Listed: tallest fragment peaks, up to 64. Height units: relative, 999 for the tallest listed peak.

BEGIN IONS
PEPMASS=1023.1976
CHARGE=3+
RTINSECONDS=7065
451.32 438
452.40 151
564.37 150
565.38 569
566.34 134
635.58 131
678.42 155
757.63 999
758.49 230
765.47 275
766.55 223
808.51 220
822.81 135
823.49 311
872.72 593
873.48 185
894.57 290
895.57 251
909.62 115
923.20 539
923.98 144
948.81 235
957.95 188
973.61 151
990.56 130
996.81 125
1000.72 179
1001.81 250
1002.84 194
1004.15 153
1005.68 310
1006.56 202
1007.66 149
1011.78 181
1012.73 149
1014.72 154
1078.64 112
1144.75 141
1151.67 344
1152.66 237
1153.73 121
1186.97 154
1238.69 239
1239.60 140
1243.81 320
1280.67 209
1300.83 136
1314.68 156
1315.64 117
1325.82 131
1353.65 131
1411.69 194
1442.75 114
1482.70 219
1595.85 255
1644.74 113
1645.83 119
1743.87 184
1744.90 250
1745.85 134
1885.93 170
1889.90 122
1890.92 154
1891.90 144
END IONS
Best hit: [TMTpro]-TSTSNVEQYQAMVTSLEESLNK[TMTpro] - fairly confident, 90%
Calculated monoisotopic mass: 3066.5676 Da | Error: +1.1 ppm | Explained intensity: 41% | Bond coverage: 12 of 21 | Species: Homo sapiens
Assigned peaks:
| m/z | ion |
|---|---|
| 757.63 | b_11++ |
| 872.72 | b_13++ |
| 565.38 | y_2 |
| 923.20 | b_14++ |
| 451.32 | y_1 |
| 1151.67 | b_8 |
| 894.57 | y_5 |
| 765.47 | y_4 |
| 1152.66 | b_8 isotope |
| 1743.87 | b_13 |
| 1314.68 | b_9 |
| 678.42 | y_3 |
| 452.40 | y_1 isotope |
| 822.81 | b_12++ |
| 1645.83 | b_12 isotope |
| 1315.64 | b_9 isotope |
| 1442.75 | b_10 |
| 1644.74 | b_12 |
| 1078.64 | b_17-H2O++ or y_16-H2O++ |

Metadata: Derived from Homo sapiens. Digestion enzyme: trypsin. MS instrument: Orbitrap Fusion Lumos | fragmentation: CID. The fragment scans are low resolution (about ±0.5 m/z).